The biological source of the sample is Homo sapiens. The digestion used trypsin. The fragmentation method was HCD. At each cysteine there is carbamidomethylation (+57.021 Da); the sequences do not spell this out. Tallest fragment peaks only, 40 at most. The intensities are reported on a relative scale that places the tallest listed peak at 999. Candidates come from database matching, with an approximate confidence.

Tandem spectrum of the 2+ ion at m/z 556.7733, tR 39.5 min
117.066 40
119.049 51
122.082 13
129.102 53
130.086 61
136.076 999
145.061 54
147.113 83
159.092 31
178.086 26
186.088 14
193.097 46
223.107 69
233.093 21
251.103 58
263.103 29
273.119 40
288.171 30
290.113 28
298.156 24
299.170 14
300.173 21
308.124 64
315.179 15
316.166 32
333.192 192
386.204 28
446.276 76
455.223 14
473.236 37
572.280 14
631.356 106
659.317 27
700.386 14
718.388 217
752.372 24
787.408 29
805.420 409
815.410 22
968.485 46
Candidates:
- SGYSSGQLWK - 0.99
Modified residues: none
Chemical formula: C50H73N13O16
Calculated monoisotopic mass: 1111.5298 Da
Mass error: +2.0 ppm
Matched intensity: 88%
Backbone bonds with an ion: 7 of 9
From protein: Uncharacterized protein C3orf20 (C3orf20, Q8ND61)
Location: 199-208
Organism: Homo sapiens
Order taken from the database: S1-G2, G6-Q7
Peak assignments: 136.076 [Y immonium], 805.420 [y(7)], 718.388 [y(6)], 333.192 [y(2)], 631.356 [y(5)], 147.113 [y(1)], 446.276 [y(3)], 223.107 [int YS-CO], 308.124 [b(3)], 130.086 [y(1)-NH3], 251.103 [int YS], 145.061 [b(2)], 129.102 [y(1)-H2O], 968.485 [y(8)], 273.119 [int SGQ], 117.066 [a(2)], 316.166 [y(2)-NH3], 159.092 [W immonium], 787.408 [y(7)-H2O], 386.204 [int SGQL], 290.113 [b(3)-H2O], 233.093 [int YS-H2O], 300.173 [int LW], 315.179 [y(2)-H2O], 186.088 [int GQ], 299.170 [int GQL]